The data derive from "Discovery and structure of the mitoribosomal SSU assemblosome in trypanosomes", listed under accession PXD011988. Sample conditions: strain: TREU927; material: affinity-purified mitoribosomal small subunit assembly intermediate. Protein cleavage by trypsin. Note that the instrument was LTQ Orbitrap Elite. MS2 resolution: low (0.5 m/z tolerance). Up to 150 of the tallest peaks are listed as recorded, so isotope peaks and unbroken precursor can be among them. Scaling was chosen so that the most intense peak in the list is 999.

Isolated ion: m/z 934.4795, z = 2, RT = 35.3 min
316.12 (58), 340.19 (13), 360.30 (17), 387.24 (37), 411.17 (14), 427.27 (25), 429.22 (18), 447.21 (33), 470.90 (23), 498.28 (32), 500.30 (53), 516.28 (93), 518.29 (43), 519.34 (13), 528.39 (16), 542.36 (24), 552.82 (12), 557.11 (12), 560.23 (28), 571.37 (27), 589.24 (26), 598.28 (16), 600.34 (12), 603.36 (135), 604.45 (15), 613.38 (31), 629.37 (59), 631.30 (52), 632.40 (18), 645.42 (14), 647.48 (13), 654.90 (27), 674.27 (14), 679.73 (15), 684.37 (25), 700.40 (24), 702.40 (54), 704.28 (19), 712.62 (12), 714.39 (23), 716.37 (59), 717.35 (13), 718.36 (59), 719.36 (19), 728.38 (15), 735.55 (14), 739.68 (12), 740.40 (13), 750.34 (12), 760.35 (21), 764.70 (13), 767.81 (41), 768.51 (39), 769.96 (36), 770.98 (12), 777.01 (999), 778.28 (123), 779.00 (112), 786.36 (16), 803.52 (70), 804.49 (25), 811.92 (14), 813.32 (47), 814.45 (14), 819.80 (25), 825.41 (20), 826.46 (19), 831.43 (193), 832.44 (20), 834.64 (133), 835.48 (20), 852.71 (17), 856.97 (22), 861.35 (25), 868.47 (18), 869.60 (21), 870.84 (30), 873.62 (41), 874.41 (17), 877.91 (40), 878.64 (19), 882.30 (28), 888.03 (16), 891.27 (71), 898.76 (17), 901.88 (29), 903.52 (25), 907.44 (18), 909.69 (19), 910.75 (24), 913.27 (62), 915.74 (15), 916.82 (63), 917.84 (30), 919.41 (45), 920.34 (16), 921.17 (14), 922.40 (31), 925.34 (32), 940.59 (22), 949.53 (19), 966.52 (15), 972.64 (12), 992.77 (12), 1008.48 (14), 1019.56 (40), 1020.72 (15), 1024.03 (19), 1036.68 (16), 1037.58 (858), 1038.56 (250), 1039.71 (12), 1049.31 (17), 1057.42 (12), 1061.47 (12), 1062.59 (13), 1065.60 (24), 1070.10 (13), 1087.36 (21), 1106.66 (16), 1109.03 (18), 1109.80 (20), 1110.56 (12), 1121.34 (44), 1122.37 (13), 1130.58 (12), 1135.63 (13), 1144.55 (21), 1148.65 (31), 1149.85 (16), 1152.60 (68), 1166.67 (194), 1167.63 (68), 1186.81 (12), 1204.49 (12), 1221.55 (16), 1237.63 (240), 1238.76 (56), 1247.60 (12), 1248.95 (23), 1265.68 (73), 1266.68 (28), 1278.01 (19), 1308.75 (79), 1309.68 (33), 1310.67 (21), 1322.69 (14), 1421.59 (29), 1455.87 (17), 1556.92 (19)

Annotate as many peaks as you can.
y5 = 447.21, y7 +GV = 603.36, y8 +I = 716.37, y10 +HS = 940.59, y10++ = 470.90, y11 +P = 1037.58, y12 +E = 1166.67, y13 +A = 1237.63, y14 +A = 1308.75, y14++ = 654.90, y16++ +PF = 777.01, y17++ +D = 834.64, b3 +ISD = 316.12, b5 +PF = 560.23, b6 +A = 631.30, b7 +A = 702.40, b8 +E = 831.43, b10 +PH = 1065.60, b11 +S = 1152.60, b12 +I = 1265.68, y11-H2O = 1019.56, y12-H2O = 1148.65, b5-H2O = 542.36, b6-H2O = 613.38, b7-H2O = 684.37, y7 iso1 = 604.45, b6 iso1 = 632.40, y8 iso1 = 717.35, b8 iso1 = 832.44, y11-H2O iso1 = 1020.72, y11 iso1 = 1038.56, y12 iso1 = 1167.63, y13 iso1 = 1238.76, b12 iso1 = 1266.68, y14 iso1 = 1309.68

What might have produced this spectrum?
ISDPFAAEPHSIGVSGGVK (prob. 99%)